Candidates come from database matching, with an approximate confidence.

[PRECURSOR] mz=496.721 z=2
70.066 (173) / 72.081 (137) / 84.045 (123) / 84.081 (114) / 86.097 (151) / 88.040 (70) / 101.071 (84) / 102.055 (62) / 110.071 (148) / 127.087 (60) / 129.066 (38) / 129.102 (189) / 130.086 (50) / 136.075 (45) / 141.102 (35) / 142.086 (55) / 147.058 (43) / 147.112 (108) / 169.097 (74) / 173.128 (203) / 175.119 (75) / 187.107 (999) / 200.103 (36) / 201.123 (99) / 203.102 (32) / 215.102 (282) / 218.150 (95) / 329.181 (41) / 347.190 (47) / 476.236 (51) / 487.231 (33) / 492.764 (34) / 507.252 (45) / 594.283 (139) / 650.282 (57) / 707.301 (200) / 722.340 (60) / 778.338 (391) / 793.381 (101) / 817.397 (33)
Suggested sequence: DVAGC[Propionamide]EEAK
Match probability: 90%
Modified residues: propionamide on C5 | Elemental formula: C39H65N11O17S | Share of listed intensity explained: 67% | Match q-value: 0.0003
Annotated peaks:
72.081  immonium V
84.045  immonium E-H2O
84.081  immonium K-NH3
88.040  a1
101.071  AG-CO internal
102.055  immonium E
129.066  AG internal
129.102  y1-H2O
130.086  y1-NH3
147.112  y1
187.107  a2
201.123  y2-NH3
215.102  b2
218.150  y2
329.181  y3-H2O
347.190  y3
476.236  y4
650.282  y5
707.301  y6
778.338  y7

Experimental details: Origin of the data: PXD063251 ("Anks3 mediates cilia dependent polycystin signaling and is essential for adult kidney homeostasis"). Organism: Mus musculus. Sample conditions: strain: Pkd1 flox/flox; Pax8rtTA; TetOCre; material: primary kidney cell culture; extract: anti-Anks3 immunoprecipitate, 75 kDa gel band. Digested with trypsin. Acquired on Q Exactive Plus.